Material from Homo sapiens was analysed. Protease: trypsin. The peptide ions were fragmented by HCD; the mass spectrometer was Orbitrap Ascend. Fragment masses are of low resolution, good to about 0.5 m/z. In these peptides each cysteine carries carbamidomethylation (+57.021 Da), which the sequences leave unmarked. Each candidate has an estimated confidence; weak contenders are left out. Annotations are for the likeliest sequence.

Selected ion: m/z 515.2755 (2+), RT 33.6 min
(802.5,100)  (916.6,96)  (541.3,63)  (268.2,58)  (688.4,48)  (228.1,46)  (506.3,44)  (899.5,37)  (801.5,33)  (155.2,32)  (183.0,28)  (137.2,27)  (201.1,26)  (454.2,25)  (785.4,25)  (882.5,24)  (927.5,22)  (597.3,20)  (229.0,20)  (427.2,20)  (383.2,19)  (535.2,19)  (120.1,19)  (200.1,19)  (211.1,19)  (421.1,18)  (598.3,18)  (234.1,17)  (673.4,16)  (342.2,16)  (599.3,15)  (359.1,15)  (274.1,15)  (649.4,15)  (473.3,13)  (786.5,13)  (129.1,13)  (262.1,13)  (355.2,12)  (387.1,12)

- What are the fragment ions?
    155.2 y1 +K(+8.01)
  268.2 y2 +I
  383.2 y3 +D
  454.2 y4 +A
  541.3 y5 +S
  688.4 y6 +F
  802.5 y7 +N
  916.6 y8 +N
  228.1 b2 +IN
  342.2 b3 +N
  137.2 y1-H2O
  785.4 y7-NH3
  211.1 b2-NH3
  200.1 a2
  506.3 p-H2O²⁺
  120.1 imm(F)
  786.5 y7-NH3 13C

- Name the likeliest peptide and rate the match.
  INNFSADIK(+8.01), probability 99%